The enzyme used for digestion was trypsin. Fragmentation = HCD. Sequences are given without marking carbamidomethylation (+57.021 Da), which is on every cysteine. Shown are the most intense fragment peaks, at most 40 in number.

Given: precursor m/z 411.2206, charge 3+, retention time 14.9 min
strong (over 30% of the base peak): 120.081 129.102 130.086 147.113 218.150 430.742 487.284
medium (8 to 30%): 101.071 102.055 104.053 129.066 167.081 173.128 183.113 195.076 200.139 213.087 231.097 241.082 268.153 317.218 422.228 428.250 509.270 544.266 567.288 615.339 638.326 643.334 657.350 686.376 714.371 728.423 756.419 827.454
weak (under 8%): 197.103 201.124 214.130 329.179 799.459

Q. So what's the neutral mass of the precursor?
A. From (m/z − 1.00728) × 3 we get 1230.640 Da.

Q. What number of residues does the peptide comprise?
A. Its length is 11 residues.

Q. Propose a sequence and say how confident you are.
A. EELGRAMQVAK
Chance of being right: 99%

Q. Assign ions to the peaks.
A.
ion	m/z
y1	147.113
y2	218.150
y3	317.218
y8++	430.742
y9++	487.284
y1-H2O	129.102
y1-NH3	130.086
y2-H2O	200.139
y2-NH3	201.124
y4-NH3	428.250
y8-NH3++	422.228
b2-H2O	241.082
b5-H2O	567.288
b6-H2O	638.326
a1	102.055
a2	231.097
GR internal	214.130
immonium Q	101.071
immonium M	104.053

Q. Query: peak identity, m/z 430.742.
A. That peak, m/z 430.742, is y8++: the last 8 residues (GRAMQVAK), charge 2+.

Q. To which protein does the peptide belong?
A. Ribosome biogenesis regulatory protein homolog (RRS1, Q15050), residues 216 to 226.

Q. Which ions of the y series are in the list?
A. y1, y2, y3, y8 and y9.